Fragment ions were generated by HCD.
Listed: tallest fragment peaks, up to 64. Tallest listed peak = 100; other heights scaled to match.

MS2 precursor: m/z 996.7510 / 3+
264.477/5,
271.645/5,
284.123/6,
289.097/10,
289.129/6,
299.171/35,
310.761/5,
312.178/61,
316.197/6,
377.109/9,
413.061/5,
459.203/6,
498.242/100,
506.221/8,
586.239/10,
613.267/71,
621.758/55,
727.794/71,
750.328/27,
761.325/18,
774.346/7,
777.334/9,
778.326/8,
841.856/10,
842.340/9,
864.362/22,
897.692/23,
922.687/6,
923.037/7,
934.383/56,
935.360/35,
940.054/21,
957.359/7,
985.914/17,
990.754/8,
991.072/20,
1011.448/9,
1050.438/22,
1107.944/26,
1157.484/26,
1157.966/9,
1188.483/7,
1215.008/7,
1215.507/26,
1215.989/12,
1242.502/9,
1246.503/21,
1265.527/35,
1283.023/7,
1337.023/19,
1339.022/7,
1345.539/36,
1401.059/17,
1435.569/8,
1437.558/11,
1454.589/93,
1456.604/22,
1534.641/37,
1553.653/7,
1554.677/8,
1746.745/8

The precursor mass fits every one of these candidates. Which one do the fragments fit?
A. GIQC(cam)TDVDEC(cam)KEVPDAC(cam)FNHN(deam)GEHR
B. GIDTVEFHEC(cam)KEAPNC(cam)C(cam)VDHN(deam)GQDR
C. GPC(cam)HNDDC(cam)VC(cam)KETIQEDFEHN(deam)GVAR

A, sequence GIQC(cam)TDVDEC(cam)KEVPDAC(cam)FNHN(deam)GEHR. Matched fragment ions of the b and y series: 30 for A, 2 for B and 0 for C.

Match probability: 0.99
Peak identities: 498.24 = y4; 1454.59 = y12; 727.79 = y12(2+); 613.27 = y5; 312.18 = y2; 621.76 = y10(2+); 1534.64 = b13; 1345.54 = y22(2+); 1265.53 = y21(2+); 299.17 = b3; 750.33 = y6; 1107.94 = y18(2+); 1157.48 = y19(2+); 1050.44 = y17(2+); 864.36 = y7; 991.07 = p-17(3+); 1337.02 = y22-17(2+); 1401.06 = y23-17(2+); 985.91 = y16(2+); 1437.56 = y12-17; 586.24 = y9(2+); 289.10 = int(QC(cam)); 841.86 = y14(2+); 1242.50 = y10; 1011.45 = y8; 777.33 = y13(2+); 990.75 = p-18(3+); 1435.57 = b12; 1746.75 = b15; 506.22 = y8(2+); 1188.48 = b20(2+); 1215.01 = y20(2+); 1553.65 = y13; 1339.02 = b23(2+); 774.35 = b7; 459.20 = b4; 284.12 = int(PDA)